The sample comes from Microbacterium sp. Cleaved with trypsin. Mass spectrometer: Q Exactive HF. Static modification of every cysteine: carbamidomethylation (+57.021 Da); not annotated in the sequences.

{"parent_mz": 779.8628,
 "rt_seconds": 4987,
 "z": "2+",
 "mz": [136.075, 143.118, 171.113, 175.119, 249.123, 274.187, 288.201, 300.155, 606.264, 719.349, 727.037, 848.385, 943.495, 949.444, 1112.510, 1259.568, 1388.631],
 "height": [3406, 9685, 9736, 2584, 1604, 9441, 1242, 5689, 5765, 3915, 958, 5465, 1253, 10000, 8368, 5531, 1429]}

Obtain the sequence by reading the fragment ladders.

For precursor m/z 779.8628 and charge 2+: neutral mass 1557.711 Da.

y series, C-terminal residue first, counted from water plus a proton (19.018):
y1 175.119: +156.101 = R
y2 274.187: +99.068 = V
y(n) 606.264: +332.077 = a stretch that the mass alone does not identify
y(n) 719.349: +113.085 = L/I
y(n) 848.385: +129.036 = E
y(n) 949.444: +101.059 = T
y(n) 1112.510: +163.066 = Y
y(n) 1259.568: +147.058 = F
From the last y ion to the intact peptide (MH+): 299.15 = a gap, perhaps L/I + W

Take a proton (1.007) as the start and read the b series from the N-terminus:
b2 171.113: +170.106 = a gap, perhaps A + V, or G + L/I
b3 300.155: +129.042 = E

That gives (170.106 Da)EFYTEL(332.077 Da)VR; these steps do not settle the rest. Leu and Ile weigh the same, so both are written L.

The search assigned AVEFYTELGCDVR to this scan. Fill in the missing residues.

170.106 = AV (calculated 170.106)
332.077 = GC[Carbamidomethyl]D (calculated 332.079)
The whole peptide comes to 1557.713 Da, against 1557.711 measured.

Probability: 99%
Ions assigned: 136.075 [Y immonium], 143.118 [a2], 171.113 [b2], 175.119 [y1], 274.187 [y2], 300.155 [b3], 606.264 [y5], 719.349 [y6], 848.385 [y7], 949.444 [y8], 1112.510 [y9], 1259.568 [y10], 1388.631 [y11]